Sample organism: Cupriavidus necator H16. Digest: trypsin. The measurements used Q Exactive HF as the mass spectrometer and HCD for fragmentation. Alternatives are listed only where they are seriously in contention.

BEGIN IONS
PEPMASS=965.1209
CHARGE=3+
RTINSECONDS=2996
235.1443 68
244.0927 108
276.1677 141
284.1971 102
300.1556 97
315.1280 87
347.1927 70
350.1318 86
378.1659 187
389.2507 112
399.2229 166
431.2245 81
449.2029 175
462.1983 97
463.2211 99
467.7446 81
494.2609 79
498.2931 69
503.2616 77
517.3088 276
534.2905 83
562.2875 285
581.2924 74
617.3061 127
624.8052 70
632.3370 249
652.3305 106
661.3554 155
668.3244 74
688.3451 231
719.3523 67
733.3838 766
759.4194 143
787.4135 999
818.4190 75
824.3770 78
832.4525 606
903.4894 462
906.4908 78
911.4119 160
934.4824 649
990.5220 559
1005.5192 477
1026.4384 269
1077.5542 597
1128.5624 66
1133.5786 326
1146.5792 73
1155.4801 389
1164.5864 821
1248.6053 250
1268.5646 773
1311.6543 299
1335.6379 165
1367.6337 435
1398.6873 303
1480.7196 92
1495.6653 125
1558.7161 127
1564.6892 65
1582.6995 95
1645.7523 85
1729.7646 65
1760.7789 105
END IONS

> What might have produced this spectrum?
RLEMSAVFAQDSC(cam)SFSSSAVTDQLTR - confident

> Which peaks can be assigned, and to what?
787.4135  b7
1164.5864  y11
733.3838  y6
934.4824  b8
832.4525  y7
1077.5542  y10
990.5220  y9
1005.5192  b9
903.4894  y8
1133.5786  b10
1398.6873  y13
1311.6543  y12
517.3088  y4
1248.6053  b11
632.3370  y5
688.3451  b6
1335.6379  b12
759.4194  a7
276.1677  y2
617.3061  b5
1558.7161  y14
1495.6653  b13
389.2507  y3
244.0927  internal-QD
1760.7789  y16
462.1983  internal-FAQD
300.1556  b5-18^2
1582.6995  b14
315.1280  internal-AQD
1645.7523  y15
467.7446  b8^2
494.2609  b9-18^2
906.4908  a8
503.2616  b9^2
668.3244  b12^2
1146.5792  y11-18
624.8052  b11^2
1729.7646  b15
1564.6892  b14-18
Likely co-fragmented peptide: VYDALVLEDSGDASFAEK, 2+, precursor 964.96. Ions: y3 347.1927, b3 378.1659, b4 449.2029, b5 562.2875, y5 581.2924, y6 652.3305, b6 661.3554, y8 824.3770, y9 911.4119, y10 1026.4384, y11 1155.4801, y12 1268.5646, y13 1367.6337, y14 1480.7196